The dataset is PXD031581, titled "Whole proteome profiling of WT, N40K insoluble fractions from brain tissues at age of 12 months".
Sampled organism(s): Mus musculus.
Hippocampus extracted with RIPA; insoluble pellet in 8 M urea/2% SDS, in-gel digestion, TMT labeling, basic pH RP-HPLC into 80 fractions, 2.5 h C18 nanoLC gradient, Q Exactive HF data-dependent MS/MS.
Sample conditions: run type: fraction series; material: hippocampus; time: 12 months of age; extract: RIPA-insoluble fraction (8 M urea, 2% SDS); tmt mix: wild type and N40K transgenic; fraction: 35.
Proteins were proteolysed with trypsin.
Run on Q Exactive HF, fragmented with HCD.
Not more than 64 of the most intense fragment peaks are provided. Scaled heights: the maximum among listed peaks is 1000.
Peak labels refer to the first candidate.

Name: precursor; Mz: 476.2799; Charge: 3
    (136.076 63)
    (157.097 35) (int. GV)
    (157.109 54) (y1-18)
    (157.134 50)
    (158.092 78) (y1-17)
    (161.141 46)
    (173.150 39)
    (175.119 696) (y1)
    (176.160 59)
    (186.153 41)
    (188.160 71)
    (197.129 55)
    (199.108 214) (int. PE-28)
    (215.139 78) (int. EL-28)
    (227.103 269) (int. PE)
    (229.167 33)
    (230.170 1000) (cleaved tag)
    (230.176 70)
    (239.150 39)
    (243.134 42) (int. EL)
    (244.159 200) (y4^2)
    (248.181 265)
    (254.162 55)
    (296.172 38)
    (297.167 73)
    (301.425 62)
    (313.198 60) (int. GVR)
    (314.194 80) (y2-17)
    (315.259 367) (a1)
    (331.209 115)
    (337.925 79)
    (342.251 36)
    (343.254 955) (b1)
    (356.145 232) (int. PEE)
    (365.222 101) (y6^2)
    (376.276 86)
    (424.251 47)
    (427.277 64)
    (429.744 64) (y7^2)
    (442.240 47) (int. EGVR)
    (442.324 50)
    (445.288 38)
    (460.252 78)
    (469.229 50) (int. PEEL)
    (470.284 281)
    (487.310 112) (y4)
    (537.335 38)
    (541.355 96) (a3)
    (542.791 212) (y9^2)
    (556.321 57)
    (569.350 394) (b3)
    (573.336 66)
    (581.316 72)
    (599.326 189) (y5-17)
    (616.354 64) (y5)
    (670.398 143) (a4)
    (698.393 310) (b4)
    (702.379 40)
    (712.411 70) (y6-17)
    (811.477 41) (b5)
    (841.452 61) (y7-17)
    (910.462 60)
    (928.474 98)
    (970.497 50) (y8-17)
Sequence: (+229.16)-IPEELEGVRR 0.99
Elemental formula: C59[13C]4H108N17[15N]O19
Monoisotopic mass: 1425.8143 Da
Mass error: +2.5 ppm
Matched intensity: 73%
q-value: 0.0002
Source protein: Phosphatidylinositol 4-kinase alpha (Pi4ka, E9Q3L2)
Neutral mass: 1425.818 Da
Order not fixed by the main ion series: P2-E3, G7-R9